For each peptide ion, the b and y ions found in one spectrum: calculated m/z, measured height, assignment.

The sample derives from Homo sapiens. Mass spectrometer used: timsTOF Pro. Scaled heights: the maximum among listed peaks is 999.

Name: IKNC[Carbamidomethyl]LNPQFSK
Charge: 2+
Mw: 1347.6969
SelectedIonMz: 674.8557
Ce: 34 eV
peak_list:
  - moz: 234.145
    ab: 505
    annotation: "y2"
  - moz: 242.186
    ab: 137
    annotation: "b2"
  - moz: 356.229
    ab: 568
    annotation: "b3"
  - moz: 381.213
    ab: 704
    annotation: "y3"
  - moz: 509.272
    ab: 536
    annotation: "y4"
  - moz: 516.260
    ab: 589
    annotation: "b4"
  - moz: 606.325
    ab: 999
    annotation: "y5"
  - moz: 629.344
    ab: 252
    annotation: "b5"
  - moz: 720.367
    ab: 242
    annotation: "y6"
  - moz: 743.387
    ab: 505
    annotation: "b6"
  - moz: 833.452
    ab: 105
    annotation: "y7"
  - moz: 840.440
    ab: 273
    annotation: "b7"
  - moz: 968.498
    ab: 442
    annotation: "b8"
  - moz: 993.482
    ab: 284
    annotation: "y8"
  - moz: 1107.525
    ab: 400
    annotation: "y9"
  - moz: 1202.599
    ab: 210
    annotation: "b10"

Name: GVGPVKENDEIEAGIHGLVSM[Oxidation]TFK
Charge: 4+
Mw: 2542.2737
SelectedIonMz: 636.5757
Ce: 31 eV
peak_list:
  - moz: 294.181
    ab: 224
    annotation: "y2"
  - moz: 334.192
    ab: 458
    annotation: "b7(2+)"
  - moz: 395.229
    ab: 700
    annotation: "y3"
  - moz: 410.240
    ab: 430
    annotation: "b5"
  - moz: 518.268
    ab: 999
    annotation: "y9(2+)"
  - moz: 542.264
    ab: 290
    annotation: "y4"
  - moz: 603.321
    ab: 495
    annotation: "y11(2+)"
  - moz: 629.296
    ab: 290
    annotation: "y5"
  - moz: 638.840
    ab: 961
    annotation: "y12(2+)"
  - moz: 667.377
    ab: 261
    annotation: "b7"
  - moz: 703.361
    ab: 990
    annotation: "y13(2+)"
  - moz: 728.365
    ab: 411
    annotation: "y6"
  - moz: 759.903
    ab: 700
    annotation: "y14(2+)"
  - moz: 781.420
    ab: 187
    annotation: "b8"
  - moz: 824.424
    ab: 467
    annotation: "y15(2+)"
  - moz: 841.449
    ab: 355
    annotation: "y7"
  - moz: 898.470
    ab: 999
    annotation: "y8"
  - moz: 1003.480
    ab: 93
    annotation: "y18(2+)"
  - moz: 1025.490
    ab: 401
    annotation: "b10"
  - moz: 1035.529
    ab: 570
    annotation: "y9"
  - moz: 1067.528
    ab: 271
    annotation: "y19(2+)"
  - moz: 1148.613
    ab: 364
    annotation: "y10"

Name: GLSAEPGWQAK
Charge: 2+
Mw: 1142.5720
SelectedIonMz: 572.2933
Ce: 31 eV
peak_list:
  - moz: 258.145
    ab: 282
    annotation: "b3"
  - moz: 329.182
    ab: 257
    annotation: "b4"
  - moz: 346.208
    ab: 198
    annotation: "y3"
  - moz: 458.225
    ab: 209
    annotation: "b5"
  - moz: 532.288
    ab: 130
    annotation: "y4"
  - moz: 555.277
    ab: 137
    annotation: "b6"
  - moz: 589.309
    ab: 164
    annotation: "y5"
  - moz: 686.362
    ab: 999
    annotation: "y6"
  - moz: 798.378
    ab: 134
    annotation: "b8"
  - moz: 815.405
    ab: 307
    annotation: "y7"
  - moz: 886.442
    ab: 171
    annotation: "y8"
  - moz: 973.474
    ab: 102
    annotation: "y9"

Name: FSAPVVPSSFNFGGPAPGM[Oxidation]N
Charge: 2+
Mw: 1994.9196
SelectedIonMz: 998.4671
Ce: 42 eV
peak_list:
  - moz: 434.170
    ab: 872
    annotation: "y4"
  - moz: 502.266
    ab: 490
    annotation: "b5"
  - moz: 505.208
    ab: 490
    annotation: "y5"
  - moz: 601.334
    ab: 411
    annotation: "b6"
  - moz: 602.260
    ab: 999
    annotation: "y6"
  - moz: 659.282
    ab: 490
    annotation: "y7"
  - moz: 716.303
    ab: 646
    annotation: "y8"
  - moz: 1019.520
    ab: 235
    annotation: "b10"
  - moz: 1133.563
    ab: 108
    annotation: "b11"
  - moz: 1337.652
    ab: 196
    annotation: "b13"
  - moz: 1395.600
    ab: 255
    annotation: "y14"
  - moz: 1562.764
    ab: 353
    annotation: "b16"